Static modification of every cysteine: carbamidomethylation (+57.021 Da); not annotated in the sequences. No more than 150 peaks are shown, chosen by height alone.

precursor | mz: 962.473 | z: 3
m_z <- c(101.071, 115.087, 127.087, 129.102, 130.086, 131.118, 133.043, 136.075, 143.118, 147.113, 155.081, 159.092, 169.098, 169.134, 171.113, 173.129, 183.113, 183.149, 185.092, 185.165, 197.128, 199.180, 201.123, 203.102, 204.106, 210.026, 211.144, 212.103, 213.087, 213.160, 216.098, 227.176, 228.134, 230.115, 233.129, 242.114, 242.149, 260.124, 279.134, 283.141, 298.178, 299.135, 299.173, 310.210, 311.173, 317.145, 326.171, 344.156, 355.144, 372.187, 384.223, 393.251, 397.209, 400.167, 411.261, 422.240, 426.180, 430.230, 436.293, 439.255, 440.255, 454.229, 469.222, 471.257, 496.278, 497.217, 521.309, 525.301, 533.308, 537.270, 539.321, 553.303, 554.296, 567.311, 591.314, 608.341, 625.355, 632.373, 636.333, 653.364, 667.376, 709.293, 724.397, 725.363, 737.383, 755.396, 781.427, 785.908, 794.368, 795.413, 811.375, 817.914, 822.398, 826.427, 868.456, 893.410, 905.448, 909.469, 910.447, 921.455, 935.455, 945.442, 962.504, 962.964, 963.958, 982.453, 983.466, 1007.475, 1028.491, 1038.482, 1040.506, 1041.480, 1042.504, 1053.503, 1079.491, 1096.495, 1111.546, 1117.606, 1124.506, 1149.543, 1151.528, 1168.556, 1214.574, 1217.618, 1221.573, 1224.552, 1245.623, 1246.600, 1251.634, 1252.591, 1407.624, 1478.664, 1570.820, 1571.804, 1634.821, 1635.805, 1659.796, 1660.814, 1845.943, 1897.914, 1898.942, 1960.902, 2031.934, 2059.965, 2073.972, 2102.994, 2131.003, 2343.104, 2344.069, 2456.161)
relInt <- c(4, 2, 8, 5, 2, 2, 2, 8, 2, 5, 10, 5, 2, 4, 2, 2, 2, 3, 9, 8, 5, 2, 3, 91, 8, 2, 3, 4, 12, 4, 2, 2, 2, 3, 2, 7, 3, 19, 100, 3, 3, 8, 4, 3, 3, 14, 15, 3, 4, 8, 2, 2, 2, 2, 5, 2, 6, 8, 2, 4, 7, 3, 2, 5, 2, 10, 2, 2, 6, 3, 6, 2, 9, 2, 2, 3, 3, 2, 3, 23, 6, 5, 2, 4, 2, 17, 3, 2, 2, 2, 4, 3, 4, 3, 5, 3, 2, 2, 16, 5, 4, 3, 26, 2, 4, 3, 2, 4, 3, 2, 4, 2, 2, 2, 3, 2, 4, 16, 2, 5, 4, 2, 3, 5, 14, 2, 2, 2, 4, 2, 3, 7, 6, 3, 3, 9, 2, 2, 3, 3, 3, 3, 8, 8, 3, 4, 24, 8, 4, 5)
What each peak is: 203.10 [y2 +PS], 260.12 [y3 +G], 317.15 [y4 +G], 430.23 [y5 +L], 755.40 [y8 +PDL], 826.43 [y9 +A], 197.13 [b2 +VP], 310.21 [b3 +I], 411.26 [b4 +T], 539.32 [b5 +Q], 653.36 [b6 +N], 910.45 [b8 +PC], 1217.62 [b11 +PPL], 1634.82 [b14 +KEC], 817.91 [b14++], 2059.97 [b18], 2131.00 [b19 +A], 2343.10 [b21 +PD], 2456.16 [b22 +L], 185.09 [y2-H2O], 242.11 [y3-H2O], 299.14 [y4-H2O], 525.30 [y6-H2O], 737.38 [y8-H2O], 393.25 [b4-H2O], 521.31 [b5-H2O], 636.33 [b6-NH3], 893.41 [b8-NH3], 169.13 [a2], 212.10 [int(GGP)], 228.13 [int(LGG)], 326.17 [int(PDL)], 344.16 [int(TQN)], 355.14 [int(PCP)], 397.21 [int(APDL)], 400.17 [int(PCAA)], 426.18 [int(PPCA)], 436.29 [int(PPLK)], 439.26 [int(PDLL)], 496.28 [int(PDLLG)], 497.22 [int(PPCAA)], 554.30 [int(PITQN)], 725.36 [int(PPLKEC)], 101.07 [immonium Q], 133.04 [immonium C(cam)], 204.11 [y2 M+1]
Best hit: VPITQNPCPPLKECPPCAAPDLLGGPS
P(correct): 0.99
Modified residues: only the fixed ones; Elemental formula: C125H201N33O39S3; Theoretical neutral mass: 2884.3922 Da; Explained intensity: 44%; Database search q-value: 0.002; Termini: one end was not made by the enzyme

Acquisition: Taxon: Mus musculus. The sample: material: testis; genotype: wild type; treatment: anti-DNALI1 immunoprecipitation; extract: anti-DNALI1 immunoprecipitate; method: Orbitrap Fusion HCD DDA. Digested with trypsin. Multiply charged fragments may be listed at their singly charged m/z, since the data were charge-deconvoluted.